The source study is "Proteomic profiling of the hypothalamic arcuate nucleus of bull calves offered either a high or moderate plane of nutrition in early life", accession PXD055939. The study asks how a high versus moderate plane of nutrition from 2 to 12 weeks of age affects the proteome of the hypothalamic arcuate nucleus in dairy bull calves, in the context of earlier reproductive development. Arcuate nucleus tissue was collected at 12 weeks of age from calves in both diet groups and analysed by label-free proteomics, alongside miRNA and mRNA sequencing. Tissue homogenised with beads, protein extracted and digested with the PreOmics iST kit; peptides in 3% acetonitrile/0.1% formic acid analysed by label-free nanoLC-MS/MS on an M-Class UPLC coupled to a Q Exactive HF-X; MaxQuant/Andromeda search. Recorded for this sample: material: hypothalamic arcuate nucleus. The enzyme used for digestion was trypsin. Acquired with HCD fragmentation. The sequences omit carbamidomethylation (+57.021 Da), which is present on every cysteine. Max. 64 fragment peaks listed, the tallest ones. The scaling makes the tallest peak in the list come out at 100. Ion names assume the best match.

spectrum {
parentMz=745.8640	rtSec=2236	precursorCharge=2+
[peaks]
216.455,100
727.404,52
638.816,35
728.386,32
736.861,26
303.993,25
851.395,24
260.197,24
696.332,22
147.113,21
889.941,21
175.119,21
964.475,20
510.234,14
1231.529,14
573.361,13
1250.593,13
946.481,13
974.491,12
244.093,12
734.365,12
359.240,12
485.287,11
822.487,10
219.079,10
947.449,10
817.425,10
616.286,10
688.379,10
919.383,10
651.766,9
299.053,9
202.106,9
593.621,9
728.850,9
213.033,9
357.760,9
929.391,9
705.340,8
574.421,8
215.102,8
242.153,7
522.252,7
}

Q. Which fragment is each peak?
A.
y1 +K 147.113
y2 +L 260.197
y5 +IAE 573.361
y6 +D 688.379
y7 +E 817.425
y8 +E 946.481
y11^2 +SDK 638.816
y12^2 +D 696.332
b2 +VD 215.102
b11 1231.529
precursor-18^2 736.861

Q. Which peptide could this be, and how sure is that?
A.
1. VDSDKEEDIAELK (confidence 0.99)

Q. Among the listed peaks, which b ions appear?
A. b2 and b11.

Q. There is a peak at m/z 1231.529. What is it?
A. m/z 1231.529 is labelled b11, which refers to the first 11 residues (VDSDKEEDIAE), charge 1+.

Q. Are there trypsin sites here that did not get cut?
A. Yes: after K5 (1 in all).

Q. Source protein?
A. Rap1 GTPase-GDP dissociation stimulator 1 (RAP1GDS1, Q04173), residues 279 to 291.